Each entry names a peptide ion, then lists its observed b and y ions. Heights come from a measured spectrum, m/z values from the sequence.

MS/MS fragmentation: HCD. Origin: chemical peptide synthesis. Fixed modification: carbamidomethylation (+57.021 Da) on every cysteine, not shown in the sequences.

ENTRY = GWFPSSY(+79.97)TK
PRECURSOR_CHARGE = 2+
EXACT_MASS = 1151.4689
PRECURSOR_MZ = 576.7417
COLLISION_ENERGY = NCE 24
Peak m/z  Height    Annotation
244.108   0.760     b2
381.657   0.180     y6++
391.176   0.170     b3
455.191   0.420     y7++
578.222   0.020     y4
665.254   0.070     y5
762.307   1.000     y6
909.375   0.220     y7

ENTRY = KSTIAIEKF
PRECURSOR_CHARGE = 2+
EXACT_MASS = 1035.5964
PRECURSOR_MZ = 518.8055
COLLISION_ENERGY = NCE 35
Peak m/z  Height    Annotation
166.086   1.000     y1
216.134   0.182     b2
294.181   0.863     y2
317.182   0.091     b3
423.224   0.318     y3
430.266   0.136     b4
501.303   0.318     b5
536.308   0.182     y4
607.345   0.273     y5
614.387   0.273     b6
720.429   0.091     y6
743.430   0.273     b7
821.477   0.136     y7
908.509   0.273     y8

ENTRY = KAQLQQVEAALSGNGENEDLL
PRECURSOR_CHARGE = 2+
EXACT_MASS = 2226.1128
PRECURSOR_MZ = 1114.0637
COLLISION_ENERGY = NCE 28
Peak m/z  Height    Annotation
245.186   0.090     y2
328.198   0.110     b3
441.282   0.160     b4
534.296   0.060     b10++
569.341   0.180     b5
603.298   0.100     y5
697.399   0.250     b6
748.397   0.130     b15++
789.362   0.060     y7
796.468   0.690     b7
925.510   0.550     b8
934.461   0.260     b18++
960.427   0.140     y9
991.974   0.140     b19++
996.547   0.510     b9
1047.459  0.330     y10
1067.584  0.800     b10
1160.543  0.160     y11
1180.668  1.000     b11
1267.700  0.360     b12
1324.722  0.080     b13
1438.765  0.140     b14

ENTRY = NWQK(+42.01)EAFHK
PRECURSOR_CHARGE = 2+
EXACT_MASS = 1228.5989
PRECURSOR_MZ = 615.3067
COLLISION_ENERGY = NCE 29
Peak m/z  Height    Annotation
147.113   0.310     y1
284.172   0.400     y2
301.130   0.350     b2
429.188   0.330     b3
431.240   0.220     y3
465.246   0.090     y7++
502.277   0.280     y4
558.285   0.630     y8++
599.294   0.100     b4
631.320   0.390     y5
801.425   1.000     y6
929.484   0.960     y7
946.442   0.060     b7
1083.501  0.190     b8

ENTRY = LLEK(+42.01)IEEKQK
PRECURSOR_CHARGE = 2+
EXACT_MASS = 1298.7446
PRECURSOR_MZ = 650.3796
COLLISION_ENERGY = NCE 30
Peak m/z  Height    Annotation
147.113   0.750     y1
227.175   0.760     b2
275.171   0.180     y2
356.218   0.070     b3
403.266   0.300     y3
472.774   0.230     y7++
526.324   0.370     b4
532.309   0.310     y4
537.295   0.860     y8++
593.838   0.700     y9++
639.408   0.150     b5
661.352   0.510     y5
768.450   0.060     b6
774.436   0.600     y6
944.541   0.610     y7
1073.584  1.000     y8
1153.646  0.250     b9
1186.668  0.070     y9

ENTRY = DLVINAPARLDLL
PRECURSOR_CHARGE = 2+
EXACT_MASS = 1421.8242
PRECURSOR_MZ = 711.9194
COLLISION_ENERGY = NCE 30
Peak m/z  Height    Annotation
132.102   0.030     y1
229.118   1.000     b2
245.186   0.070     y2
328.187   0.850     b3
399.248   0.030     y7++
441.271   0.090     b4
475.775   0.010     b9++
555.314   0.030     b5
626.351   0.120     b6
629.398   0.030     y5
700.435   0.020     y6
797.488   0.860     y7
868.525   0.370     y8
950.542   0.050     b9
982.568   0.920     y9
1063.626  0.030     b10
1095.652  0.560     y10
1178.653  0.120     b11
1194.720  0.060     y11
1291.737  0.020     b12

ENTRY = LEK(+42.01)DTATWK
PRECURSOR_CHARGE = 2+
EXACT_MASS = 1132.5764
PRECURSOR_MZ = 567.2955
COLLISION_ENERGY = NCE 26
Peak m/z  Height    Annotation
147.113   0.090     y1
243.134   0.390     b2
333.192   0.130     y2
413.239   0.170     b3
434.240   0.110     y3
446.232   0.310     y7++
505.277   0.080     y4
510.753   0.220     y8++
528.266   0.040     b4
606.325   0.190     y5
629.314   0.020     b5
700.351   0.020     b6
721.352   0.480     y6
801.399   0.020     b7
891.457   1.000     y7
1020.500  0.270     y8

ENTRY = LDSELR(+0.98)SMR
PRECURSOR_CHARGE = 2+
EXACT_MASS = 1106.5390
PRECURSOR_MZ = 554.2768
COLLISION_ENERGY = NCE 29
Peak m/z  Height    Annotation
175.119   0.110     y1
229.118   0.670     b2
306.159   0.090     y2
316.150   0.140     b3
332.184   0.040     y5++
393.191   0.600     y3
440.221   0.060     y7++
445.193   0.180     b4
467.221   0.020     b8++
497.735   0.010     y8++
550.277   0.430     y4
558.277   0.070     b5
663.361   0.550     y5
792.403   0.190     y6
879.435   1.000     y7
933.435   0.030     b8
994.462   0.500     y8